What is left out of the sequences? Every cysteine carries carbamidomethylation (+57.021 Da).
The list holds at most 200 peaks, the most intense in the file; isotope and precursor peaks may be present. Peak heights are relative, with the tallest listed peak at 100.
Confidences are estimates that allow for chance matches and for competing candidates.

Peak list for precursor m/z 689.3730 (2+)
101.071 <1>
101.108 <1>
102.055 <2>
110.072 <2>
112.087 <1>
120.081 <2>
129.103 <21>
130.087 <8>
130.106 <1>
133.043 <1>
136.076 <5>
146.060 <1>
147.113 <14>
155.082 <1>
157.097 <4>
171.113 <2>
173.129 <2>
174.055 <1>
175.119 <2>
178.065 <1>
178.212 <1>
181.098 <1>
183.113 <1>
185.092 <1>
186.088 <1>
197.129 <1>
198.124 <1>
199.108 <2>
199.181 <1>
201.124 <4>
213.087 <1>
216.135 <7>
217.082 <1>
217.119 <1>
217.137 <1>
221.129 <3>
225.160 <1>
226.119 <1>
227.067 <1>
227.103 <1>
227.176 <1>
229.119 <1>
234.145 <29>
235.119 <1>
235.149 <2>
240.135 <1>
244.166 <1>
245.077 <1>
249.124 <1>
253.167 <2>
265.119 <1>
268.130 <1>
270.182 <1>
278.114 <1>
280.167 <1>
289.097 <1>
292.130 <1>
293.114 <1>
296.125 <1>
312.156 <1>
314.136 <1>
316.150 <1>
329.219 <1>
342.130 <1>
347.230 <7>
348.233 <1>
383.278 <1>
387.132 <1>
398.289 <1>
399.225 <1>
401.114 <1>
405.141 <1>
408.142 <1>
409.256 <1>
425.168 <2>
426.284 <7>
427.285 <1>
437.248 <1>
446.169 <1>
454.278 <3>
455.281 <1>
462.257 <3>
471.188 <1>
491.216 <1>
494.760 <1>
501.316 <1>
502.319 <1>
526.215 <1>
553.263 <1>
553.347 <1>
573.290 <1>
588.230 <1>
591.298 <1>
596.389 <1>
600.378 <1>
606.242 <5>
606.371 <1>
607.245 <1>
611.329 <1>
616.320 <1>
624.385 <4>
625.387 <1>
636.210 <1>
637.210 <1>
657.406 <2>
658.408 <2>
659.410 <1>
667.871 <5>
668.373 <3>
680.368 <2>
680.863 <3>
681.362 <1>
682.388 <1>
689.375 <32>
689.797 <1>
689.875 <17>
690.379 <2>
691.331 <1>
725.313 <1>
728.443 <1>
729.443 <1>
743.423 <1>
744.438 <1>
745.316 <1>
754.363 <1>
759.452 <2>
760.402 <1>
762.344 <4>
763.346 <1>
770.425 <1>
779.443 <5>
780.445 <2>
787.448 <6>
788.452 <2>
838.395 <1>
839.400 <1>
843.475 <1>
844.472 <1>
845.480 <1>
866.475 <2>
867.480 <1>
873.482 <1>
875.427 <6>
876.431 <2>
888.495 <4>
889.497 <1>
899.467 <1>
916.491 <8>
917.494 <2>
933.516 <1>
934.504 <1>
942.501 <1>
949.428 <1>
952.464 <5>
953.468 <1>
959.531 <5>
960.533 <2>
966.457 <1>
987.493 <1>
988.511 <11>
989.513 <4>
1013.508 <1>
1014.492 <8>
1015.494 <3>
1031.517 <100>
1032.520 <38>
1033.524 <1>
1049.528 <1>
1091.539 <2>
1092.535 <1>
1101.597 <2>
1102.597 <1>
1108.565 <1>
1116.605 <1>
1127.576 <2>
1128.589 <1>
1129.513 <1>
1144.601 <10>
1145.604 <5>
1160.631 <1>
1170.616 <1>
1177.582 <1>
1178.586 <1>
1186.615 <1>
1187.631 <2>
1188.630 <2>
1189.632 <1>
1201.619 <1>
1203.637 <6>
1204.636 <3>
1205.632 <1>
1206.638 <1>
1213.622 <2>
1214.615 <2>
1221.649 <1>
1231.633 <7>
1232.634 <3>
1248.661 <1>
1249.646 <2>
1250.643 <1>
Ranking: no peptide assigned

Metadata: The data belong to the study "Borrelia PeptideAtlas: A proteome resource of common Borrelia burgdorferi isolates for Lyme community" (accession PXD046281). Organism of origin: Borreliella burgdorferi.